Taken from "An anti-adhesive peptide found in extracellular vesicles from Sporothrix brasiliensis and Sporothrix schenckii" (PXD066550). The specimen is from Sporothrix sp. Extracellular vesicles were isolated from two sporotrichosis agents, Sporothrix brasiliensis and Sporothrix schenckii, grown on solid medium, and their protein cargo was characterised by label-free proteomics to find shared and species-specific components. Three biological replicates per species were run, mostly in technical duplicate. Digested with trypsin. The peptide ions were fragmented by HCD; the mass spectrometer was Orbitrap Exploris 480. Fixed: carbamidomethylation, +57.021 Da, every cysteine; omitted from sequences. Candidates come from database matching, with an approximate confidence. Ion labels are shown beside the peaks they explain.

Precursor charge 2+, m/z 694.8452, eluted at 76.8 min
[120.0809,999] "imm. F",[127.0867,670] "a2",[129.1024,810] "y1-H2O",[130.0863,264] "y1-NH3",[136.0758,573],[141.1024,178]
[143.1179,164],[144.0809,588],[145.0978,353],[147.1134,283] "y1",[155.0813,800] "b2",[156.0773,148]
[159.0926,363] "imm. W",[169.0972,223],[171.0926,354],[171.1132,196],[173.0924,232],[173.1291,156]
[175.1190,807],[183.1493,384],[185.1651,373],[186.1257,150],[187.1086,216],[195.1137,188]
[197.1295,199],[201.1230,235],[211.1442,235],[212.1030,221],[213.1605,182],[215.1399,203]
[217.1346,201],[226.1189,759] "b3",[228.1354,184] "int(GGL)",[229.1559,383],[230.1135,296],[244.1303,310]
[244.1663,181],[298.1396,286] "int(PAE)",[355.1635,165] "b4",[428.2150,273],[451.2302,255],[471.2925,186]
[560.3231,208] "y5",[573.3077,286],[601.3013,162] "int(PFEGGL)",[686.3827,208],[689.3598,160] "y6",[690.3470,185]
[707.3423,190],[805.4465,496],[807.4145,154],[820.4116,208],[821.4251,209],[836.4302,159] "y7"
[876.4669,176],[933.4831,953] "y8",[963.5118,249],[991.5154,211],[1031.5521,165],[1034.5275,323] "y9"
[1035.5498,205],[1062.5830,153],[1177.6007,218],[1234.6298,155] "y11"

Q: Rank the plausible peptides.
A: GPAETPFEGGLWK (confidence 99%)

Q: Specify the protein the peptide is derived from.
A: Ubiquitin-conjugating enzyme E2 H (ubc8, A0ABP0CZ73, Sporothrix eucalyptigena), residues 35 to 47 (other genes whose proteins hold it: 1).